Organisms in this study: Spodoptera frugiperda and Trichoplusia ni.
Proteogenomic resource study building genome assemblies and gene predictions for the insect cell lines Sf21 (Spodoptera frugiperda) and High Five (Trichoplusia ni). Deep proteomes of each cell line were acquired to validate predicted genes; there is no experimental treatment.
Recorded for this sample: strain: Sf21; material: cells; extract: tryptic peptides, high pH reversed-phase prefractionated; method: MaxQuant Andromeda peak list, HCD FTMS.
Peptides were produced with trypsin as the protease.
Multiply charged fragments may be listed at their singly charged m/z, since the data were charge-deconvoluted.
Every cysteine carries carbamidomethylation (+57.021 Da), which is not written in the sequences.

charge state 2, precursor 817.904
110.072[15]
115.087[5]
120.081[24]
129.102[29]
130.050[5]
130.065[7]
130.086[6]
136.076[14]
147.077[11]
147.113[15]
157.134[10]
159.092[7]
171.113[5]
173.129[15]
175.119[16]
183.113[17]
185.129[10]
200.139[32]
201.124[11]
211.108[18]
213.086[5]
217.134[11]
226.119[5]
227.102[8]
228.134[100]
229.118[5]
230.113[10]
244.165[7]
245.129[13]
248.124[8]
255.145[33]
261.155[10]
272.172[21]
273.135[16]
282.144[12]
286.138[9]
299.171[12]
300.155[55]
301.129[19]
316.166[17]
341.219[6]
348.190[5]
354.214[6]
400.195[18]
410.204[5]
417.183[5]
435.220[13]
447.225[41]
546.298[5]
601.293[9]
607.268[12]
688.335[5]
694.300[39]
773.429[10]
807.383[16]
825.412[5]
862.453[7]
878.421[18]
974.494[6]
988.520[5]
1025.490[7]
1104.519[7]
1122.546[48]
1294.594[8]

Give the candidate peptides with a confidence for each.
* INIGDPFAISGDSSNK | secure

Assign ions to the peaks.
228.134 → b_2
1122.546 → y_11
694.300 → y_7
200.139 → a_2
129.102 → y_1-H2O
120.081 → F immonium
878.421 → y_9
211.108 → b_2-NH3
316.166 → internal-PFA
183.113 → internal-IS-H2O
807.383 → y_8
173.129 → internal-IS-CO
147.113 → y_1
435.220 → y_4
245.129 → internal-PF
607.268 → y_6
201.124 → internal-IS
217.134 → internal-PF-CO
261.155 → y_2
185.129 → internal-AI
157.134 → internal-AI-CO
286.138 → internal-IGD
1294.594 → y_13
1025.490 → y_10
341.219 → b_3
130.086 → y_1-NH3
213.086 → internal-DP
171.113 → internal-IG
348.190 → y_3

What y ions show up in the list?
y1, y2, y3, y4, y6, y7, y8, y9, y10, y11 and y13.

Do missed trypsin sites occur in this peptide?
There are none.

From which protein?
Syntaxin-7 (LOC118277871, A0A9R0DGV4, Spodoptera frugiperda), residues 133 to 148 (shared; other genes: 1).